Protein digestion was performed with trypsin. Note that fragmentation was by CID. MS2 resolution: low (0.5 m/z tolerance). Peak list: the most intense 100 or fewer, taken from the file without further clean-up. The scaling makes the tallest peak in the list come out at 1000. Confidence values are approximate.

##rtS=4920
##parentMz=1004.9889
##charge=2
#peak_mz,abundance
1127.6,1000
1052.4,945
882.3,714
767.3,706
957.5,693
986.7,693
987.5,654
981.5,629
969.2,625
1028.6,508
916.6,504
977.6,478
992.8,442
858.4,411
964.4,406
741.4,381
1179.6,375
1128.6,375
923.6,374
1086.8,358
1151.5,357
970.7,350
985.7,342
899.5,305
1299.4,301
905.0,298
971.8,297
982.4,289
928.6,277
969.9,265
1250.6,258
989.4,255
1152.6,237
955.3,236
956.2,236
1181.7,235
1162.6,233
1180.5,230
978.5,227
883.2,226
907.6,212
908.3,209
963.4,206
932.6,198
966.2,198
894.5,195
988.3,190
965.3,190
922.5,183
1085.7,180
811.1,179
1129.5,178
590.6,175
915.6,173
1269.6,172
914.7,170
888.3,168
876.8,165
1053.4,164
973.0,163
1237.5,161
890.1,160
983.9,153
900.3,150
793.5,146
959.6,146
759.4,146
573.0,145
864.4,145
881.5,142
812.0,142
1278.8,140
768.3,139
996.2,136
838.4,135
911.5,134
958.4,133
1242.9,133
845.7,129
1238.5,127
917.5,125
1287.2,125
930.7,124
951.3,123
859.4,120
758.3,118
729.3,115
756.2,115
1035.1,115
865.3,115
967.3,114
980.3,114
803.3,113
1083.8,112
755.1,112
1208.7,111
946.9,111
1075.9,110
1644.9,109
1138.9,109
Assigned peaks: 767.3 (y7), 882.3 (y8), 981.5 (y9), 1052.4 (y10), 1151.5 (y11), 1250.6 (y12), 759.4 (b8), 858.4 (b9), 957.5 (b10), 1028.6 (b11), 1127.6 (b12), 1644.9 (b17), 964.4 (y9-NH3), 741.4 (b8-H2O), 996.2 (parent-H2O 2+), 768.3 (y7 M+1), 859.4 (b9 M+1), 883.2 (y8 M+1), 958.4 (b10 M+1), 965.3 (y9-NH3 M+1), 982.4 (y9 M+1), 1053.4 (y10 M+1), 1128.6 (b12 M+1), 1152.6 (y11 M+1)
Assignment: (ac)-ATASLSSVVVAVDGSEESMK (prob. 90%)
Mods: acetylation on the N-terminus; Formula: C83H141N21O34S; Theoretical neutral mass: 2007.9671 Da; Bond coverage: 7 of 19; Neutral mass: 2007.963 Da; Stretches of unproven order: A1-V8, G14-E17, S18-K20